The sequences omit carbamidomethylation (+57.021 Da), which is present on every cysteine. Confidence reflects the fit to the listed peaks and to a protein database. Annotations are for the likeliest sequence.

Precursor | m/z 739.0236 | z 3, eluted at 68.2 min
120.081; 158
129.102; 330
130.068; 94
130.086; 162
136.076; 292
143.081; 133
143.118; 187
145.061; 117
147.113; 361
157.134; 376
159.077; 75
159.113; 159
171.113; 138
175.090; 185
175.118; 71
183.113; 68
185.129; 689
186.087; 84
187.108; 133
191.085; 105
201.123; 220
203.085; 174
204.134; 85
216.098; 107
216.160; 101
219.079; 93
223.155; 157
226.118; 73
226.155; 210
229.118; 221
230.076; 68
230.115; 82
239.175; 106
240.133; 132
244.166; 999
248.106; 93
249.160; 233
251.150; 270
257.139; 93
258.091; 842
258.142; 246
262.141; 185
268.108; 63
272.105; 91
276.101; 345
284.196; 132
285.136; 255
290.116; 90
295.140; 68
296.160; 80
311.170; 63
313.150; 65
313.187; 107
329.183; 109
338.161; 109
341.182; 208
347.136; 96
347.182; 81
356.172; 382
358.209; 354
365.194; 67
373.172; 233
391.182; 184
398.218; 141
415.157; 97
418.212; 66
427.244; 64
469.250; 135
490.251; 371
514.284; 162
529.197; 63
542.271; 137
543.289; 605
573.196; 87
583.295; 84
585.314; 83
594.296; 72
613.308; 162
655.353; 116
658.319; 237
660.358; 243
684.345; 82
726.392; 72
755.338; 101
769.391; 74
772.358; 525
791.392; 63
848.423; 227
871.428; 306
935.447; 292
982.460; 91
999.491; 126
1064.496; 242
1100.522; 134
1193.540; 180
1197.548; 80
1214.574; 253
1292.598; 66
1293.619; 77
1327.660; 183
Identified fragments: 147.113 [y1 +K]; 244.166 [y2 +P]; 358.209 [y3 +N]; 543.289 [y5 +GQ]; 658.319 [y6 +D]; 772.358 [y7 +N]; 871.428 [y8 +V]; 999.491 [y9 +Q]; 1214.574 [y11 +NT]; 1327.660 [y12 +L]; 145.061 [b2 +GS]; 276.101 [b3 +M]; 347.136 [b4 +A]; 129.102 [y1-H2O]; 130.086 [y1-NH3]; 226.155 [y2-H2O]; 341.182 [y3-NH3]; 755.338 [y7-NH3]; 982.460 [y9-NH3]; 1197.548 [y11-NH3]; 258.091 [b3-H2O]; 248.106 [a3]; 272.105 [internal SMA-H2O]; 290.116 [internal SMA]; 311.170 [internal LNT-H2O]; 329.183 [internal LNT]; 356.172 [internal AFH]; 365.194 [internal HLN]; 398.218 [internal FHL]; 415.157 [internal NDGQ]; 120.081 [immonium F]
Ranked matches:
1) GSMASVAFHLNTQVNDGQNPK (confidence 0.99)
Precursor error: +0.1 ppm; Explained intensity: 43%; Cleavages seen: 13 of 20; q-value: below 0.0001; Source protein: ADP-L-glycero-D-manno-heptose-6-epimerase (hldD, B4F132); Protein positions: 179-199; Organism: Proteus mirabilis; Measured neutral mass: 2214.049 Da; Order not shown by the fragments: G1-S2, S5-H9, N11-T12, G17-Q18
Probably co-isolated: LAVEESGMGIVEDK (2+, m/z 738.87): 185.129 [b2]; 262.141 [y2]; 284.196 [b3]; 391.182 [y3]; 490.251 [y4]; 660.358 [y6]; 791.392 [y7]; 848.423 [y8]; 935.447 [y9]; 1064.496 [y10]; 1193.540 [y11]; 1292.598 [y12]

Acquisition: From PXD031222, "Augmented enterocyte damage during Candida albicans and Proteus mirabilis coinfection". Organisms in this study: Candida albicans and Proteus mirabilis HI4320. The sample: strain: HI4320; medium: KBM cell culture medium; treatment: none (unconditioned medium); time: 5 h. Digestion enzyme: trypsin. The peptides were measured on Q Exactive HF.